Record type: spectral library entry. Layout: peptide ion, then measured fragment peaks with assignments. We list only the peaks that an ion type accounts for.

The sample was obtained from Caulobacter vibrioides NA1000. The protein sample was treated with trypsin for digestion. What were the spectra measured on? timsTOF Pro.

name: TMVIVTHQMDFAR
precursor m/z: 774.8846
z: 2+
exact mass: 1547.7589
m/z,intensidad,asignación
205.100,3,a2
233.093,7,b2
332.162,15,b3
393.222,6,y3
417.250,3,a4
427.233,2,b4-H2O
445.249,9,b4
503.230,4,y8 2+
526.308,1,b5-H2O
544.316,2,b5
552.766,3,y9 2+
609.305,4,y10 2+
639.286,5,y5
645.360,4,b6
767.350,8,y6
904.408,11,y7
988.443,1,y8-NH3
1005.455,10,y8
1104.517,13,y9
1217.622,2,y10
1316.676,7,y11
1447.724,3,y12
1548.767,100,precursor
Estimated probability: 0.99